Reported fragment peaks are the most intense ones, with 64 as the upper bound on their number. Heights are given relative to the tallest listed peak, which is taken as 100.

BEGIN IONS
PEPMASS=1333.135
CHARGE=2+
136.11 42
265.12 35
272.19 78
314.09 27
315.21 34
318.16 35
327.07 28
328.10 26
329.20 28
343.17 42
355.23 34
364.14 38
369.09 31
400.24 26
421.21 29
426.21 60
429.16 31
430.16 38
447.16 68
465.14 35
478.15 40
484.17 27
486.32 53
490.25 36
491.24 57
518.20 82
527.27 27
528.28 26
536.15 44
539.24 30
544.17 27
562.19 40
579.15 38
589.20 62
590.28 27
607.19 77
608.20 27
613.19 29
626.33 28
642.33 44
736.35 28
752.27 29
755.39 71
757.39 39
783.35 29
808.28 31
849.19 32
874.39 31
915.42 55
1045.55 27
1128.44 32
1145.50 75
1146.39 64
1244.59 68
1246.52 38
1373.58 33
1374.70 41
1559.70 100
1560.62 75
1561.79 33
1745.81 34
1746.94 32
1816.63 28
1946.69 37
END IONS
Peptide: AEYTAAIEAWGEEVTEC[Carbamidomethyl]LNQKPR [0.99]
Modifications: carbamidomethylation on C17 | Elemental formula: C115H177N31O40S | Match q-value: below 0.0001 | Order not shown by the fragments: A1-Y3, I7-E8, T15-E16, P22-R23
Matched peaks: 136.11: immonium Y, 272.19: y(2), 364.14: b(3), 400.24: y(3), 447.16: b(4)-H2O, 465.14: b(4), 518.20: b(5)-H2O, 528.28: y(4), 536.15: b(5), 589.20: b(6)-H2O, 590.28: b(6)-H2O iso1, 607.19: b(6), 608.20: b(6) iso1, 642.33: y(5), 752.27: y(12)(2+), 755.39: y(6), 915.42: y(7), 1145.50: y(9), 1146.39: y(9) iso1, 1244.59: y(10), 1373.58: y(11), 1559.70: y(13), 1560.62: y(13) iso1, 1745.81: y(14), 1746.94: y(14) iso1, 1816.63: y(15)

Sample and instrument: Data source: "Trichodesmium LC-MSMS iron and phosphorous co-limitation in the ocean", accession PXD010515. Sampled organism(s): Trichodesmium erythraeum IMS101. The sample: strain: IMS101. The proteins underwent trypsin digestion. Which instrument? Orbitrap Fusion. The fragment scans are low resolution (about ±0.5 m/z).